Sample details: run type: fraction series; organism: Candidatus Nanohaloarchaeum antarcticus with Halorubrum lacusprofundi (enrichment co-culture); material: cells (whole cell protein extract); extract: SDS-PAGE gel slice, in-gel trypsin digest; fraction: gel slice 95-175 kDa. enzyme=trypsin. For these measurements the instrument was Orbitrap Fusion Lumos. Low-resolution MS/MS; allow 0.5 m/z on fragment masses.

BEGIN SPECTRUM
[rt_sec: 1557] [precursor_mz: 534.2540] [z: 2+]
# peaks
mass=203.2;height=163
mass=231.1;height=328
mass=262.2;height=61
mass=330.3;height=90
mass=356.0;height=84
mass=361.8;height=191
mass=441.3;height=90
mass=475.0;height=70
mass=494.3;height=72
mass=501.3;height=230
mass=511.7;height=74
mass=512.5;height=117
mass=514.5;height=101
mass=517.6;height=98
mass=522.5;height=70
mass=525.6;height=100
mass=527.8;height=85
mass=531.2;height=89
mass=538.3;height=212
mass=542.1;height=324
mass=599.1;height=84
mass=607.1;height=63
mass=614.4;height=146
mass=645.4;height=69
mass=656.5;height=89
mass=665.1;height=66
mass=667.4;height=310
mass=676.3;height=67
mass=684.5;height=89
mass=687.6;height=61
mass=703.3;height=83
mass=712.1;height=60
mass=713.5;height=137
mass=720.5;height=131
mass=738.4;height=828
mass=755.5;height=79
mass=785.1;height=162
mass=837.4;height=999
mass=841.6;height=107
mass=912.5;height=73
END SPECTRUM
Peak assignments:
262.2 → y2
538.3 → y4
667.4 → y5
738.4 → y6
837.4 → y7
231.1 → b2
330.3 → b3
203.2 → a2
525.6 → precursor-H2O^2
Plausible peptides:
1. TEVAEFESR - 99%
Modifications: none; Formula: C45H70N12O18; Theoretical neutral mass: 1066.4931 Da; Matched intensity: 49%; Backbone bonds with an ion: 5 of 8; Observed mass: 1066.493 Da; Order not fixed by the main ion series: T1-E2, F6-E7, S8-R9